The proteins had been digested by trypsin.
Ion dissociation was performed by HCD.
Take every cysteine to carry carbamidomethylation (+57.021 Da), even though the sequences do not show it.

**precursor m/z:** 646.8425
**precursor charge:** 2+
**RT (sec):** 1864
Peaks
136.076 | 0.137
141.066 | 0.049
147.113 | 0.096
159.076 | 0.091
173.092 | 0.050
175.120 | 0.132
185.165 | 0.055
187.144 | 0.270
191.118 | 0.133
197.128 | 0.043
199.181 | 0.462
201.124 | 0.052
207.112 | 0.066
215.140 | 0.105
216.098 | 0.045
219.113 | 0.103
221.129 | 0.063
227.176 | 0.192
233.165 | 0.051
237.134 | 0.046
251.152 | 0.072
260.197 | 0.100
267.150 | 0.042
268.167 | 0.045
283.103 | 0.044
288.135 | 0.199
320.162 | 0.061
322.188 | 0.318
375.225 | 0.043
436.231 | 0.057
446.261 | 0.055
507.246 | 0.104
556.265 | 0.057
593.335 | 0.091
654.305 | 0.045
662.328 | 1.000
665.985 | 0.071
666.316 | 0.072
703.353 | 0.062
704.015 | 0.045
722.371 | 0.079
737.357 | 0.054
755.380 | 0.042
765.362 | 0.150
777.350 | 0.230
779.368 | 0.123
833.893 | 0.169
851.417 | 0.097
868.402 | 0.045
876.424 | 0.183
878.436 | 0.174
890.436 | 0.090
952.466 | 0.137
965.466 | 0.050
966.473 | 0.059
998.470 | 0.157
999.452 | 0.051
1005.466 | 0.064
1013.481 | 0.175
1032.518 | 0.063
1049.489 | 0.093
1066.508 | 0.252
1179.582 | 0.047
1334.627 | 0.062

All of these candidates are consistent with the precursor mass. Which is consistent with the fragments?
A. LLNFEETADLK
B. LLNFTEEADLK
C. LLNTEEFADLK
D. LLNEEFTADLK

Which one? C, LLNTEEFADLK.

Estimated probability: 99%
Peak assignments:
y1 147.113
y2 260.197
y3 375.225
y4 446.261
y5 593.335
y6 722.371
y7 851.417
y8 952.466
y9 1066.508
y10 1179.582
b2 227.176
y9-NH3 1049.489
a2 199.181